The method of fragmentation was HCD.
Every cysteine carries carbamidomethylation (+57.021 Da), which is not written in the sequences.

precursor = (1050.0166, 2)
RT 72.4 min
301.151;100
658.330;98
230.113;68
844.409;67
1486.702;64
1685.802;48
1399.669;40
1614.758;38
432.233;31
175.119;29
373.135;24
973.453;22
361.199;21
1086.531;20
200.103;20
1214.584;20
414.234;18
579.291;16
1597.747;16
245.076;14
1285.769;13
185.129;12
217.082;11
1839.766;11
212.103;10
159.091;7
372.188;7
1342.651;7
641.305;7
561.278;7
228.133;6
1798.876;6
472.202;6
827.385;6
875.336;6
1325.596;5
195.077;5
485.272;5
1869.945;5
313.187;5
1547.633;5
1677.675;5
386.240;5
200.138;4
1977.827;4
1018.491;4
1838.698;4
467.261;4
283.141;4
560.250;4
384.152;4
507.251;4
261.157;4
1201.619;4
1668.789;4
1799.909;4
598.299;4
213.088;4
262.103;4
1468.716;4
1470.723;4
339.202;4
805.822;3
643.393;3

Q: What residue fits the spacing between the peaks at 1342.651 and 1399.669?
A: The interval measures 57.018 and matches glycine (G), residue mass 57.021.

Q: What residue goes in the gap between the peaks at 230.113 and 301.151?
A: Taking the difference yields 71.038, in agreement with alanine (A), residue mass 71.037.

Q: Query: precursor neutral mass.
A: That works out to 2098.019 Da: (m/z − 1.00728) × 2.

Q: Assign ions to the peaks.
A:
159.091 imm W
175.119 y(1)
185.129 int AL
200.103 int QA
212.103 b(2)-H2O
213.088 b(2)-NH3
230.113 b(2)
283.141 b(3)-H2O
301.151 b(3)
313.187 int QAL
361.199 y(2)
386.240 a(4)
414.234 b(4)
432.233 y(3)
467.261 b(5)-H2O
485.272 b(5)
561.278 y(4)
641.305 y(5)-NH3
658.330 y(5)
827.385 y(6)-NH3
844.409 y(6)
973.453 y(7)
1086.531 y(8)
1214.584 y(9)
1342.651 y(10)
1399.669 y(11)
1486.702 y(12)
1597.747 y(13)-NH3
1614.758 y(13)
1668.789 y(14)-NH3
1685.802 y(14)
1798.876 y(15)

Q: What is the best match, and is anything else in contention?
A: TQALAQSGQQLEWPEAWR
P(correct): 99%